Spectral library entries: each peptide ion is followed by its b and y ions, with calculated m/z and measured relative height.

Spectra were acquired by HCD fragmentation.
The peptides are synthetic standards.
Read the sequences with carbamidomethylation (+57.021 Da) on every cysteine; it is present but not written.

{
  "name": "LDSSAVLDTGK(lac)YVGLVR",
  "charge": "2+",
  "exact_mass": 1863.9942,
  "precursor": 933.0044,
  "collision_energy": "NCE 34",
  "mz": [1292.721, 1179.637, 1064.610, 1391.789, 963.562, 444.293, 706.425, 175.119, 229.118, 474.219, 543.361, 573.288, 1462.826, 906.541, 316.150, 274.187, 1549.858, 387.271, 1636.891, 686.372, 801.399, 403.182, 876.462],
  "intensity": [999, 818, 614, 394, 345, 243, 200, 197, 174, 173, 105, 104, 95, 85, 78, 68, 31, 28, 23, 18, 15, 13, 11],
  "ion": ["y11", "y10", "y9", "y12", "y8", "y4", "y6", "y1", "b2", "b5", "y5", "b6", "y13", "y7", "b3", "y2", "y14", "y3", "y15", "b7", "b8", "b4", "y16++"]
}

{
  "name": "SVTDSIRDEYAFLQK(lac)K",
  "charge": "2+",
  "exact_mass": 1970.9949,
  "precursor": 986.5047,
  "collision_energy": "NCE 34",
  "mz": [347.229, 1237.570, 1384.638, 147.113, 1625.781, 1003.469, 1497.722, 1166.532, 187.108, 874.427, 588.372, 759.400, 475.287, 785.417],
  "intensity": [999, 630, 566, 444, 333, 258, 249, 177, 140, 132, 128, 113, 111, 111],
  "ion": ["y2", "b11", "b12", "y1", "b14", "b9", "b13", "b10", "b2", "b8", "y4", "b7", "y3", "y12++"]
}

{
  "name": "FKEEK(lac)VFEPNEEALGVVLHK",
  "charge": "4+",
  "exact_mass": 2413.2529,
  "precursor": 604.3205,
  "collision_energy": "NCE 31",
  "mz": [653.362, 652.414, 833.440, 734.372, 496.324, 284.172, 367.690, 276.171, 397.256, 435.910, 765.498, 147.113, 836.535, 965.578, 1109.551, 1094.620, 717.883, 405.213, 725.348, 490.758, 1305.716, 595.393, 417.224, 326.711, 756.402, 483.293, 298.200, 1208.663, 980.509, 791.417, 673.342, 660.827, 248.666, 418.771, 825.388, 555.279, 840.951, 640.319],
  "intensity": [999, 460, 390, 367, 294, 256, 186, 170, 162, 159, 159, 151, 146, 139, 105, 102, 101, 94, 90, 87, 82, 78, 69, 55, 52, 39, 37, 37, 35, 31, 21, 15, 12, 12, 11, 7, 5, 3],
  "ion": ["y12++", "y6", "b6", "b5", "y4", "y2", "b5++", "b2", "y3", "y12+++", "y7", "y1", "y8", "y9", "b8", "y10", "y13++", "b3", "b11++", "b7++", "y12", "y5", "b6++", "y6++", "y19+++", "y9++", "y5++", "y11", "b7", "y14++", "b17+++", "b10++", "y4++", "y8++", "b13++", "b8++", "y15++", "b16+++"]
}

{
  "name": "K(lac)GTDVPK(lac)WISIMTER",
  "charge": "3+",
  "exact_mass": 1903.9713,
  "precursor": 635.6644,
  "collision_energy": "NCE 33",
  "mz": [736.366, 175.119, 849.450, 1035.529, 573.288, 536.250, 649.334, 870.457, 258.145, 474.219, 405.209, 304.162, 435.732, 1056.536, 528.772, 359.193, 287.148],
  "intensity": [999, 958, 465, 393, 342, 332, 266, 228, 146, 128, 95, 65, 63, 42, 41, 41, 34],
  "ion": ["y6", "y1", "y7", "y8", "b5", "y4", "y5", "b7", "b2", "b4", "y3", "y2", "b7++", "b8", "b8++", "b3", "b5++"]
}

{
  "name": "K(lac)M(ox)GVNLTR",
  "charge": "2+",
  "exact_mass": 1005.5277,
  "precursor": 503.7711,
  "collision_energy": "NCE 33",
  "mz": [659.383, 503.294, 806.419, 276.167, 175.119, 348.159, 602.362, 389.251, 405.180, 618.292, 403.713, 731.376, 832.423],
  "intensity": [999, 196, 183, 108, 103, 76, 65, 49, 35, 14, 6, 5, 2],
  "ion": ["y6", "y4", "y7", "y2", "y1", "b2", "y5", "y3", "b3", "b5", "y7++", "b6", "b7"]
}

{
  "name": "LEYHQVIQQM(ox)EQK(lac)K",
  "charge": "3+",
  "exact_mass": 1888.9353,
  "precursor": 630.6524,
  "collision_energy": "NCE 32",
  "mz": [770.383, 147.113, 243.134, 883.467, 604.330, 671.315, 751.365, 543.256, 475.287, 347.229, 376.186, 506.267, 336.161, 1011.526, 879.424, 504.245, 570.296, 1007.483, 442.237, 772.364, 1120.567, 385.695, 888.933, 824.412, 406.197, 1139.584],
  "intensity": [999, 982, 898, 466, 453, 453, 338, 255, 249, 239, 210, 208, 158, 118, 102, 87, 81, 69, 61, 58, 49, 27, 23, 21, 15, 15],
  "ion": ["b6", "y1", "b2", "b7", "y4", "b5", "y5", "b4", "y3", "y2", "y5++", "b8++", "b5++", "b8", "y6", "y7++", "b9++", "y7", "b7++", "b12++", "y8", "b6++", "y13++", "y12++", "b3", "b9"]
}

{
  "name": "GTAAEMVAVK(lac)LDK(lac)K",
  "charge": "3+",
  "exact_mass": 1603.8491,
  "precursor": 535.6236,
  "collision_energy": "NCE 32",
  "mz": [575.340, 347.229, 147.113, 775.456, 462.256, 945.562, 159.076, 230.114, 874.524, 388.232, 430.193, 731.339, 561.234, 1044.630, 437.766, 473.284, 774.421, 588.339, 301.151, 688.379, 572.308, 660.302, 1304.713],
  "intensity": [999, 917, 909, 688, 666, 596, 483, 463, 456, 378, 275, 216, 139, 96, 79, 77, 58, 48, 39, 34, 31, 19, 15],
  "ion": ["y4", "y2", "y1", "y5", "y3", "y7", "b2", "b3", "y6", "y5++", "b5", "b8", "b6", "y8", "y6++", "y7++", "y13++", "y9++", "b4", "y11++", "b11++", "b7", "y10"]
}

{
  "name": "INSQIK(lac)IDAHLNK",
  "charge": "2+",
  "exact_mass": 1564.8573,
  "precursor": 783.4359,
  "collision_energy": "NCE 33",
  "mz": [1010.563, 228.134, 810.447, 1123.647, 697.363, 582.336, 443.225, 261.156, 511.299, 1338.738, 315.166, 374.240, 596.820, 726.894, 147.113, 669.872, 1192.632, 556.309, 505.785],
  "intensity": [999, 606, 529, 471, 370, 338, 270, 264, 247, 225, 224, 153, 138, 131, 115, 98, 84, 74, 56],
  "ion": ["y8", "b2", "y7", "y9", "y6", "y5", "b4", "y2", "y4", "y11", "b3", "y3", "b10++", "y12++", "y1", "y11++", "b10", "b5", "y8++"]
}

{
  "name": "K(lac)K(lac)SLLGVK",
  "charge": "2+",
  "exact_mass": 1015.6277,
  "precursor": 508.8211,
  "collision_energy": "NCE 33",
  "mz": [616.403, 147.113, 816.519, 303.203, 401.239, 416.287, 488.271, 246.181, 601.356, 529.371, 771.461, 714.440, 870.529, 408.763],
  "intensity": [999, 463, 412, 371, 323, 195, 151, 101, 99, 90, 87, 34, 20, 14],
  "ion": ["y6", "y1", "y7", "y3", "b2", "y4", "b3", "y2", "b4", "y5", "b6", "b5", "b7", "y7++"]
}